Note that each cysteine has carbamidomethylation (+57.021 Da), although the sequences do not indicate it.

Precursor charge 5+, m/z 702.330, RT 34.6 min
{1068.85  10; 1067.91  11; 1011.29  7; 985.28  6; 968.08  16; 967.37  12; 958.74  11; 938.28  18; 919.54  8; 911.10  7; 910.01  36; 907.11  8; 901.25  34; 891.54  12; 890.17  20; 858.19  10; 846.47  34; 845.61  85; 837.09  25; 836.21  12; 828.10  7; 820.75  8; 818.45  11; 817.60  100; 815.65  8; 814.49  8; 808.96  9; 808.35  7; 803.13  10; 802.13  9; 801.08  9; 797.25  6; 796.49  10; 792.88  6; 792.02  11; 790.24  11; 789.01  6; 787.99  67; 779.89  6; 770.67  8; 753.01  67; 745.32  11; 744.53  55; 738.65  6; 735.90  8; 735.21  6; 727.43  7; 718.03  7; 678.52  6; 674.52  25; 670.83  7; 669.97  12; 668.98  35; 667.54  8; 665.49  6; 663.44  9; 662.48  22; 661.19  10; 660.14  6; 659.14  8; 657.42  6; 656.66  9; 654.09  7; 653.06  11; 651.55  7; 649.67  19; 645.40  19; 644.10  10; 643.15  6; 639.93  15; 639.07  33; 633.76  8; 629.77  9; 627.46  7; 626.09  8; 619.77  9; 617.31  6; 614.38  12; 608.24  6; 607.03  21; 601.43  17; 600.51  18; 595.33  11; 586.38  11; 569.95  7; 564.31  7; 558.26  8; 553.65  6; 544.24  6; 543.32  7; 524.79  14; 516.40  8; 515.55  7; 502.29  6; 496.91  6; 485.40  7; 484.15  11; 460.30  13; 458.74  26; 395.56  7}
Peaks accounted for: 484.15 -> y4+; 727.43 -> y6+ +QD; 814.49 -> y7+ +S; 901.25 -> y8+ +S; 639.07 -> y12++; 744.53 -> y14++ +NP; 787.99 -> y15++ +S; 668.98 -> y19+++; 662.48 -> b7+; 919.54 -> b9+ +QE; 460.30 -> b9++; 524.79 -> b10++ +E; 753.01 -> b15++; 817.60 -> b16++ +E; 845.61 -> y16++ or b17++; 1067.91 -> b21++ or y31+++; 663.44 -> b7+ isotope
Best candidate: LGHPGLSQEEGKSALEGQDSNPSSSNSSQDSLHK (confidence 0.99)
PTMs: none
Calculated monoisotopic mass: 3506.6146 Da
Bonds covered: 12 of 33
Protein match: Liprin-alpha 4 (Ppfia4, B8QI36)
Residues: 714-747
Protein's organism: Mus musculus
Measured neutral mass: 3506.614 Da
Residues whose order the peaks leave open: L1-S7, Q8-E9, G11-L15, G17-D19, N21-P22, S23-N26, Q29-D30, S31-K34

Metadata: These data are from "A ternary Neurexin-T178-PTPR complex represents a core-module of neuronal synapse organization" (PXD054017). Species in the dataset: Mus musculus and Rattus norvegicus. Experimental condition: material: brain membrane fraction; genotype: NRX3 knockout; treatment: affinity purification with anti-NRX3; method: Orbitrap Elite, CID top10. Proteins were digested with trypsin. How were the ions fragmented? By CID. Fragments were measured at unit resolution, so match them within 0.5 m/z.